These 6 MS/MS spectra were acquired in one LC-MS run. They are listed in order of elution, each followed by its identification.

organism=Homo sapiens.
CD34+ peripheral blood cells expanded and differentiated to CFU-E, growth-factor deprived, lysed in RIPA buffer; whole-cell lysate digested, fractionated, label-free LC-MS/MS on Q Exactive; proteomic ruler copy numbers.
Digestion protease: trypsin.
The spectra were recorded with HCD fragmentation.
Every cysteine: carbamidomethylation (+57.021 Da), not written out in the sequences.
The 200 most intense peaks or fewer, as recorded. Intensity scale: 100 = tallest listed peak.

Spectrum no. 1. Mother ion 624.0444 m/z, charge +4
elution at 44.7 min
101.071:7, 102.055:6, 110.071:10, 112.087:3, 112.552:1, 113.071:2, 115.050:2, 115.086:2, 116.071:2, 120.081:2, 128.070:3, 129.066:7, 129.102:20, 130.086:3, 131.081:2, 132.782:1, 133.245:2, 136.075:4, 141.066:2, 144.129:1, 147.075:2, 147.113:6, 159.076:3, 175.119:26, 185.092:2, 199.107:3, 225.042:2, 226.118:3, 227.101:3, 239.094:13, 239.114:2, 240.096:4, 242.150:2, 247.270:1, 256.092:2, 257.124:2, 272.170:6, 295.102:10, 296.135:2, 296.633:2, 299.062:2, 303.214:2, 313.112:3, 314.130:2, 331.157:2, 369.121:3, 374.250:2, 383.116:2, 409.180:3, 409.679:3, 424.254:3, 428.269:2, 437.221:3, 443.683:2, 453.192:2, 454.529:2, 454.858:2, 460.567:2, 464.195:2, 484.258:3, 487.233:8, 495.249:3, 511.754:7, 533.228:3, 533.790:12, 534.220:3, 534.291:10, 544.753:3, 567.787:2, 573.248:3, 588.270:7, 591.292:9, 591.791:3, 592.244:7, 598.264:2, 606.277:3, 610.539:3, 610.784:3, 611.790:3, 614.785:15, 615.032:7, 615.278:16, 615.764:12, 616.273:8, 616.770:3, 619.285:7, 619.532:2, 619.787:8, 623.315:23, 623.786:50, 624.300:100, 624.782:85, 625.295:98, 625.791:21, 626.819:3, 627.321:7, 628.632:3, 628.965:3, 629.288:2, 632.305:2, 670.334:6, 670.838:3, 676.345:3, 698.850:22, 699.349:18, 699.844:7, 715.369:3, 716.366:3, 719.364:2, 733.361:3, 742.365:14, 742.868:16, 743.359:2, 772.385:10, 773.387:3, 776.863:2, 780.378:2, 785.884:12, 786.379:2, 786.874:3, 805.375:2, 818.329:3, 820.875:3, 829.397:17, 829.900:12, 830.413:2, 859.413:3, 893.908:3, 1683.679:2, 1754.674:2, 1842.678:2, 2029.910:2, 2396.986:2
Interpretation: QQQHSPESSSGSADVHSVSERPR via the M+1 peak [90%]
Fragment annotation: {"175.12": "y1", "272.17": "y2", "428.27": "y3", "484.26": "y8++", "533.79": "y9++", "591.29": "y10++", "626.82": "y11++", "670.33": "y12++", "698.85": "y13++", "742.37": "y14++", "495.25": "y14+++", "785.88": "y15++", "829.40": "y16++", "893.91": "y17++", "628.63": "y18+++", "257.12": "b2", "627.32": "y5-NH3", "733.36": "y14-H2O++", "776.86": "y15-H2O++", "820.88": "y16-NH3++", "239.11": "b2-H2O", "592.24": "b5-NH3", "296.14": "b5-H2O++", "296.63": "b5-NH3++", "818.33": "b7-NH3", "409.18": "b7-H2O++", "453.19": "b8-NH3++", "101.07": "a1", "619.29": "p-H2O++++", "619.53": "p-NH3++++", "102.06": "immonium E", "110.07": "immonium H", "112.09": "immonium R-NH3", "409.68": "b7-H2O++ iso1", "534.29": "y9++ iso1", "591.79": "y10++ iso1", "619.79": "p-NH3++++ iso1", "628.97": "y18+++ iso1", "670.84": "y12++ iso1", "699.35": "y13++ iso1", "699.84": "y13++ iso2", "742.87": "y14++ iso1", "786.38": "y15++ iso1", "786.87": "y15++ iso2", "829.90": "y16++ iso1"}

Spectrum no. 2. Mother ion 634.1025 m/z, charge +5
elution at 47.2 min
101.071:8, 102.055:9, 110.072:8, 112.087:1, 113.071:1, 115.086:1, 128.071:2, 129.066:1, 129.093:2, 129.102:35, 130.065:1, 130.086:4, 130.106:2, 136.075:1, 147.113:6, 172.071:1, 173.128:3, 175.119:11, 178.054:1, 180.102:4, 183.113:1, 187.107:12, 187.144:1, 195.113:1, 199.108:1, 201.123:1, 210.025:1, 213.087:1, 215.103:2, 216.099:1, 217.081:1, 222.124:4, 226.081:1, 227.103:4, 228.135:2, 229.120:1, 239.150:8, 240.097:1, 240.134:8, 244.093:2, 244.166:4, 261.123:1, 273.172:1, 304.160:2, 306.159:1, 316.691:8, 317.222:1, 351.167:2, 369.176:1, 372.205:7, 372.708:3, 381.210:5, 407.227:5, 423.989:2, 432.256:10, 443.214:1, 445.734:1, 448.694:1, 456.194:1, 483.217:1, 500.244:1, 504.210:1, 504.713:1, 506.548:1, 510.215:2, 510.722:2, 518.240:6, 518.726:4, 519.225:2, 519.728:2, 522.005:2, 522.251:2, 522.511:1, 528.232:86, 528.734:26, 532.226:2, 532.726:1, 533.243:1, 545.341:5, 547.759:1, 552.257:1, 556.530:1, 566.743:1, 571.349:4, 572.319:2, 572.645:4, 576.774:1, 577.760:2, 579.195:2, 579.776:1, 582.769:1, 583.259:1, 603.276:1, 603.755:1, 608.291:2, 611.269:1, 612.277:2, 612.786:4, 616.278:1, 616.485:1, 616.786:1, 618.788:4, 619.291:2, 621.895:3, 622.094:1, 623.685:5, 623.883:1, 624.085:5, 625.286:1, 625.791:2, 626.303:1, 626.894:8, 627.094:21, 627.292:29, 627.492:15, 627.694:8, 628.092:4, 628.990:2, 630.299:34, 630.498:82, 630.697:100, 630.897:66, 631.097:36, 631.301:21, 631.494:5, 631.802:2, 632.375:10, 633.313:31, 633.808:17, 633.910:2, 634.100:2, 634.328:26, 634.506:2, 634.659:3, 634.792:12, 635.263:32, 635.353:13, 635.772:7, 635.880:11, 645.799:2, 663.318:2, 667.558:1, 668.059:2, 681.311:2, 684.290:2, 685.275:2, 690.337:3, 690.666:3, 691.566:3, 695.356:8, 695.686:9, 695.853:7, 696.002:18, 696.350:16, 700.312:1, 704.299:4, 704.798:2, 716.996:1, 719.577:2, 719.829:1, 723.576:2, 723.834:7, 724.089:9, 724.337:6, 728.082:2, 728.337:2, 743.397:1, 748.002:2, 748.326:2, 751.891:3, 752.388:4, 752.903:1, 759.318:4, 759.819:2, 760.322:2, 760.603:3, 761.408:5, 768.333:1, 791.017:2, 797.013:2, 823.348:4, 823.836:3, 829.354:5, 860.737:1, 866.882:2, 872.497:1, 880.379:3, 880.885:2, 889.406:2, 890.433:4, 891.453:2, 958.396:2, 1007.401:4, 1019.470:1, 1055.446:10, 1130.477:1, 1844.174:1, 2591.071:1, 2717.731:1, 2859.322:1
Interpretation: QKENSDQNHPDNQQLKNEQEESIKER via the M+1 peak [90%]
Fragment annotation: {"175.12": "y1", "304.16": "y2", "432.26": "y3", "545.34": "y4", "273.17": "y4++", "632.38": "y5", "316.69": "y5++", "761.41": "y6", "381.21": "y6++", "445.73": "y7++", "695.36": "y11++", "751.89": "y12++", "663.32": "y16+++", "889.41": "y22+++", "608.29": "y25^5", "500.24": "b4", "704.30": "b12++", "768.33": "b13++", "743.40": "y6-H2O", "372.21": "y6-H2O++", "239.15": "b2-H2O", "240.13": "b2-NH3", "369.18": "b3-NH3", "483.22": "b4-NH3", "684.29": "b6-H2O", "685.28": "b6-NH3", "532.23": "b9-H2O++", "759.32": "b13-H2O++", "823.35": "b14-H2O++", "823.84": "b14-NH3++", "880.38": "b15-NH3++", "101.07": "a1", "630.30": "p-H2O^5", "630.50": "p-NH3^5", "102.06": "immonium E", "110.07": "immonium H", "112.09": "immonium R-NH3", "372.71": "y6-H2O++ iso1", "532.73": "b9-H2O++ iso1", "630.70": "p-NH3^5 iso1", "630.90": "p-NH3^5 iso2", "631.10": "p-NH3^5 iso3", "695.85": "y11++ iso1", "704.80": "b12++ iso1", "752.39": "y12++ iso1", "759.82": "b13-H2O++ iso1", "760.32": "b13-H2O++ iso2", "880.89": "b15-NH3++ iso1"}

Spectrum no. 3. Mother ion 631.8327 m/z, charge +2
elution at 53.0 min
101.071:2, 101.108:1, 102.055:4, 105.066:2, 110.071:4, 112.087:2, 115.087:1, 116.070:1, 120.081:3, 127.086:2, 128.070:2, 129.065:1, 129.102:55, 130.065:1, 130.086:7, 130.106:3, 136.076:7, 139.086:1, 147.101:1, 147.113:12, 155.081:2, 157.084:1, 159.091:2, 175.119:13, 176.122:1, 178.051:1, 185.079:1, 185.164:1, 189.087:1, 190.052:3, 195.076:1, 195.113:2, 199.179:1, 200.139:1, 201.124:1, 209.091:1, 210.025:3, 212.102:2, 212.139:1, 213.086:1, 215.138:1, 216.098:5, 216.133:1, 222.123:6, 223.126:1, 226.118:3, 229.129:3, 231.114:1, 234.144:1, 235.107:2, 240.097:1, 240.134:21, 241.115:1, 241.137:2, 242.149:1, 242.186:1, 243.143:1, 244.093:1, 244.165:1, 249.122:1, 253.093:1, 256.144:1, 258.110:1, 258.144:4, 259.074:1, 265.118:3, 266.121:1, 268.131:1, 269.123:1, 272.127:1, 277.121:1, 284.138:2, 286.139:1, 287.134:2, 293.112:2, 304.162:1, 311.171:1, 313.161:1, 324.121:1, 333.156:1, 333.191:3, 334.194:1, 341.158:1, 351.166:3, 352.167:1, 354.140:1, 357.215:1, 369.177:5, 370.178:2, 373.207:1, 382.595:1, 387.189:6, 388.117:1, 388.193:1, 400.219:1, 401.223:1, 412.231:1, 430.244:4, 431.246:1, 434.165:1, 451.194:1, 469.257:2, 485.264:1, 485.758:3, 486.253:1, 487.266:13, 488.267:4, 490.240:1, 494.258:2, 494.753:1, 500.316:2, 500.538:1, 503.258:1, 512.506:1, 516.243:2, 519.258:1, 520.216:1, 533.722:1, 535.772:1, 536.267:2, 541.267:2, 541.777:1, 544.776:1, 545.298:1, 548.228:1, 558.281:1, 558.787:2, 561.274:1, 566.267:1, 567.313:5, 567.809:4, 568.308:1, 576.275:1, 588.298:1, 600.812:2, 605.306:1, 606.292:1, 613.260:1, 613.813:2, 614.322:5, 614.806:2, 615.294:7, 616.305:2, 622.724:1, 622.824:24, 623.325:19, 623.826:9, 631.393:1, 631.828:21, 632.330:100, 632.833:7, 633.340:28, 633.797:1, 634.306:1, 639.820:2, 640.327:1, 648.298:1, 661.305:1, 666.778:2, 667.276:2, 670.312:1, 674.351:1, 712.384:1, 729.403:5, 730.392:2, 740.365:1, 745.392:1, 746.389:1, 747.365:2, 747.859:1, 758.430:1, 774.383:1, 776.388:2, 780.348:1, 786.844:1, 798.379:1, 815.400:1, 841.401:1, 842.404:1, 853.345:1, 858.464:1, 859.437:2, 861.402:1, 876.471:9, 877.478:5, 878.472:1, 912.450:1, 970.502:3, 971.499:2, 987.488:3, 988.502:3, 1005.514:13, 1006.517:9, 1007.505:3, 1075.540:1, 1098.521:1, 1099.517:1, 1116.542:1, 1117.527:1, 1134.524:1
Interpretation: EKEFNKGPWK [99%]
Fragment annotation: {"147.11": "y1", "333.19": "y2", "430.24": "y3", "487.27": "y4", "729.40": "y6", "876.47": "y7", "1005.51": "y8", "503.26": "y8++", "567.31": "y9++", "258.14": "b2", "387.19": "b3", "648.30": "b5", "776.39": "b6", "1116.54": "b9", "129.10": "y1-H2O", "130.09": "y1-NH3", "412.23": "y3-H2O", "469.26": "y4-H2O", "712.38": "y6-NH3", "859.44": "y7-NH3", "494.26": "y8-H2O++", "494.75": "y8-NH3++", "240.13": "b2-H2O", "241.12": "b2-NH3", "369.18": "b3-H2O", "516.24": "b4-H2O", "815.40": "b7-H2O", "912.45": "b8-H2O", "1099.52": "b9-NH3", "102.06": "a1", "622.82": "p-H2O++", "631.83": "p++", "127.09": "int GP-CO", "155.08": "int GP", "243.14": "int NK", "256.14": "int PW-CO", "284.14": "int PW", "341.16": "int GPW", "519.26": "int KEFN", "101.11": "immonium K", "120.08": "immonium F", "159.09": "immonium W", "130.11": "y1-H2O iso1", "241.14": "b2-H2O iso1", "334.19": "y2 iso1", "370.18": "b3-H2O iso1", "388.19": "b3 iso1", "431.25": "y3 iso1", "488.27": "y4 iso1", "623.33": "p-H2O++ iso1", "623.83": "p-H2O++ iso2", "877.48": "y7 iso1", "1006.52": "y8 iso1"}

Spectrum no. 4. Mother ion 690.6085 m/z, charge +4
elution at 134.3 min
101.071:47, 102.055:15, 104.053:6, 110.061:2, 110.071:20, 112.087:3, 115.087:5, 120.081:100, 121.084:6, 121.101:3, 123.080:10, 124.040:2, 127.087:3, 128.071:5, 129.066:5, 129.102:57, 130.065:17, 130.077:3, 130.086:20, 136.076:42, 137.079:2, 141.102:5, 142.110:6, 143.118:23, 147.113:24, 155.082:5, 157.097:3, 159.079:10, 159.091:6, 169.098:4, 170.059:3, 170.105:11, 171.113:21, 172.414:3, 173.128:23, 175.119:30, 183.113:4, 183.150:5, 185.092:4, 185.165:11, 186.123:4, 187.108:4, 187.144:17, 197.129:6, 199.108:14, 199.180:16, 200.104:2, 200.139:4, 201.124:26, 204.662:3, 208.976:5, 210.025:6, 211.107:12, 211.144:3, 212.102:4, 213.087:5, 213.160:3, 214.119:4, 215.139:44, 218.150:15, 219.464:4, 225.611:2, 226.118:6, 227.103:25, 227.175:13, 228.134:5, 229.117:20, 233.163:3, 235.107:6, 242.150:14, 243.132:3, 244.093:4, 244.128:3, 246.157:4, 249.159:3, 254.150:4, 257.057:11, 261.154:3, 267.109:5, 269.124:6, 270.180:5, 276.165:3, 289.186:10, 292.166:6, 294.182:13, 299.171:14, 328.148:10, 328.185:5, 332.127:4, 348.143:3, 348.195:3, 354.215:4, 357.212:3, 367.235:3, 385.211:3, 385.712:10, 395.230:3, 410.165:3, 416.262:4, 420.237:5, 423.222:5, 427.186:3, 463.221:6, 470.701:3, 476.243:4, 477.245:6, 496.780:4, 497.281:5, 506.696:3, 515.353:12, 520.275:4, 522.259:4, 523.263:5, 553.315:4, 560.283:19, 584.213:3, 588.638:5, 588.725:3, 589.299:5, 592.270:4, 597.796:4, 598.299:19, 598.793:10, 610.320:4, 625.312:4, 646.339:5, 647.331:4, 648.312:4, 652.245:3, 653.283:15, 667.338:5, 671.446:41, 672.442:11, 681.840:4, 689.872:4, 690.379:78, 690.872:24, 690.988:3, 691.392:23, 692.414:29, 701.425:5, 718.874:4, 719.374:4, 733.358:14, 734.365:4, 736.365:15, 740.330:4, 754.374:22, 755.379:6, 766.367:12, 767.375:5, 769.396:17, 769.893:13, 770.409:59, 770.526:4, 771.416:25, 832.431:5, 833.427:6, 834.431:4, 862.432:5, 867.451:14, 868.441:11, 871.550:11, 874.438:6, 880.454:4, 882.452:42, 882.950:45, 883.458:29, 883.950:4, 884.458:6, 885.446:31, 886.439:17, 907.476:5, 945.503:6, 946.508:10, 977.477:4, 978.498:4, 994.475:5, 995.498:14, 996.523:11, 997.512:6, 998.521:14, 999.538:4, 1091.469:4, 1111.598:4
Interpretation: YKLDFSLQPETGPGNLIDPIHEFK via the M+1 peak [90%]
Fragment annotation: {"147.11": "y1", "294.18": "y2", "423.22": "y3", "560.28": "y4", "770.41": "y6", "385.71": "y6++", "885.45": "y7", "998.52": "y8", "1111.60": "y9", "718.87": "y13++", "769.40": "y14++", "882.45": "y16++", "588.64": "y16+++", "589.30": "y21++++", "292.17": "b2", "520.28": "b4", "667.34": "b5", "754.37": "b6", "867.45": "b7", "995.50": "b8", "129.10": "y1-H2O", "130.09": "y1-NH3", "328.19": "y5-H2O++", "736.37": "b6-H2O", "978.50": "b8-NH3", "681.84": "b12-NH3++", "212.10": "int GPG", "269.12": "int PGN", "328.15": "int PET", "357.21": "int KLD", "477.25": "int PIHE", "610.32": "int PGNLID", "101.07": "immonium Q", "102.06": "immonium E", "110.07": "immonium H", "120.08": "immonium F", "136.08": "immonium Y", "121.08": "immonium F iso1", "137.08": "immonium Y iso1", "719.37": "y13++ iso1", "755.38": "b6 iso1", "769.89": "y14++ iso1", "771.42": "y6 iso1", "882.95": "y16++ iso1", "883.46": "y16++ iso2"}

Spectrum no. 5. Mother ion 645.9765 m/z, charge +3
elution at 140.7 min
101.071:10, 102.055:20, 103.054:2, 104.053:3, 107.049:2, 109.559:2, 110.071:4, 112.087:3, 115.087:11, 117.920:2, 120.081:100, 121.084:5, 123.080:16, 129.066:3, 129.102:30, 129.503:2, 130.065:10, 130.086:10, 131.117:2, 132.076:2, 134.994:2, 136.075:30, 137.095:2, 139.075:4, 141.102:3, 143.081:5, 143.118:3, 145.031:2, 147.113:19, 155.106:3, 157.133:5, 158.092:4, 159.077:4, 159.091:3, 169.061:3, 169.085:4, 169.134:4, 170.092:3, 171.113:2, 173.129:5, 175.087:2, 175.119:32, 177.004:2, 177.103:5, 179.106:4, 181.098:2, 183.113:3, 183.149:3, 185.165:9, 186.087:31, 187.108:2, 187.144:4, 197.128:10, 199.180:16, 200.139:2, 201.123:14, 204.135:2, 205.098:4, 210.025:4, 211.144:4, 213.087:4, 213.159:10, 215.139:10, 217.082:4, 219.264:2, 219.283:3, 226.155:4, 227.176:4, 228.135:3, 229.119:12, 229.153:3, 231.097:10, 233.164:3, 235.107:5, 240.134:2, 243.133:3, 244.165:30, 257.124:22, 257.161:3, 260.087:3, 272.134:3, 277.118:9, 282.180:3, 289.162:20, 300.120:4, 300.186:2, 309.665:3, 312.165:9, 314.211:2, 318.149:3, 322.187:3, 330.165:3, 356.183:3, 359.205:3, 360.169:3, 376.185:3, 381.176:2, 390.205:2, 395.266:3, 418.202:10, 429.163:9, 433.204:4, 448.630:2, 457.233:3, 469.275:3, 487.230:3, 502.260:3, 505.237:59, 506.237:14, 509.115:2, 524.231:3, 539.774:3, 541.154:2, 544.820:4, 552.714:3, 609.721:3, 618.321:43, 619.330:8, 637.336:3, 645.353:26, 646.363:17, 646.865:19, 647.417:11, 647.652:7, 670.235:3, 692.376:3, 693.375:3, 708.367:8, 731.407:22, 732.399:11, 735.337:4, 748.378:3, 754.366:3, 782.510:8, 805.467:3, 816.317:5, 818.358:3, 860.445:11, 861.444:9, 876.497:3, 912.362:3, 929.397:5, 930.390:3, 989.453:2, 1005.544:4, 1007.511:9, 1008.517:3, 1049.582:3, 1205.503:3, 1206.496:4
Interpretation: AANMPDSELFELISENR [99%]
Fragment annotation: {"175.12": "y1", "289.16": "y2", "418.20": "y3", "505.24": "y4", "618.32": "y5", "309.67": "y5++", "731.41": "y6", "860.45": "y7", "1007.51": "y8", "143.08": "b2", "257.12": "b3", "816.32": "b8", "929.40": "b9", "1205.50": "b11", "158.09": "y1-NH3", "272.13": "y2-NH3", "487.23": "y4-H2O", "912.36": "b9-NH3", "115.09": "a2", "173.13": "int IS-CO", "183.11": "int IS-H2O", "186.09": "int AN", "199.18": "int LI-CO", "201.12": "int IS", "213.09": "int PD", "215.14": "int EL-CO", "217.08": "int SE", "227.18": "int LI", "243.13": "int EL", "277.12": "int FE", "300.12": "int PDS", "330.17": "int SEL", "429.16": "int PDSE", "102.06": "immonium E", "104.05": "immonium M", "112.09": "immonium R-NH3", "120.08": "immonium F", "121.08": "immonium F iso1", "506.24": "y4 iso1", "619.33": "y5 iso1", "861.44": "y7 iso1", "1008.52": "y8 iso1", "1206.50": "b11 iso1"}

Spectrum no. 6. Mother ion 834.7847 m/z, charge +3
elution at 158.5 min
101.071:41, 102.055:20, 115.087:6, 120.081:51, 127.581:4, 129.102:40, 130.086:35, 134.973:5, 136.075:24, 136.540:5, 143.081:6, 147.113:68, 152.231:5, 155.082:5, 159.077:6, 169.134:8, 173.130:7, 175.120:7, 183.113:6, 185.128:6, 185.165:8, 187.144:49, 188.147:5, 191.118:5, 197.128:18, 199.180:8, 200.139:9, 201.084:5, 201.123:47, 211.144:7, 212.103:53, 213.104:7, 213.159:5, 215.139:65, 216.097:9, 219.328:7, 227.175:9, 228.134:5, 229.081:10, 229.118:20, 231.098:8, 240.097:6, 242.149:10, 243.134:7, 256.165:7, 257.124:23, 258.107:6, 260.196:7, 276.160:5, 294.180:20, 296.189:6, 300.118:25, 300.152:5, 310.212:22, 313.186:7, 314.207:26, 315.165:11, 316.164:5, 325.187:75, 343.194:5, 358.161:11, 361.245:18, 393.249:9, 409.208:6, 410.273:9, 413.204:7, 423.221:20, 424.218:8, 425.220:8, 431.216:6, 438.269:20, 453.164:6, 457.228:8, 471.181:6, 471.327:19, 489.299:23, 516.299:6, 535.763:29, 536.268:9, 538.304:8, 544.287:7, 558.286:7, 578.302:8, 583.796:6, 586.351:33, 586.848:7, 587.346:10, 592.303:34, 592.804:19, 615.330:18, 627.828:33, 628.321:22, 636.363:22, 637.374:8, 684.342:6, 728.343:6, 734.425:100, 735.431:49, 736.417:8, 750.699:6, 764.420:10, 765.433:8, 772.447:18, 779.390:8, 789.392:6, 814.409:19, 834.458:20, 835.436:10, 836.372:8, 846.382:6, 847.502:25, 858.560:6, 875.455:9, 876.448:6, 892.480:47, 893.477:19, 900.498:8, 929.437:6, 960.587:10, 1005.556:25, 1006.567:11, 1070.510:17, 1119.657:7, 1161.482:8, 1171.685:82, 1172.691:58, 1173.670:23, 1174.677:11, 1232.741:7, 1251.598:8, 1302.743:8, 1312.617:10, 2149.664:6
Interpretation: VTTELAQADSSQVPNLIPVLMFK via the M+1 peak [90%]
Fragment annotation: {"147.11": "y1", "294.18": "y2", "425.22": "y3", "538.30": "y4", "637.37": "y5", "734.43": "y6", "847.50": "y7", "960.59": "y8", "1171.69": "y10", "586.35": "y10++", "201.12": "b2", "431.22": "b4", "615.33": "b6", "129.10": "y1-H2O", "130.09": "y1-NH3", "183.11": "b2-H2O", "413.20": "b4-H2O", "1312.62": "b13-H2O", "173.13": "a2", "310.21": "int IPV", "313.19": "int LAQ", "315.17": "int SQV", "325.19": "int QVP", "438.27": "int PNLI", "101.07": "immonium Q", "102.06": "immonium E", "120.08": "immonium F", "586.85": "y10++ iso1", "587.35": "y10++ iso2", "735.43": "y6 iso1", "1172.69": "y10 iso1"}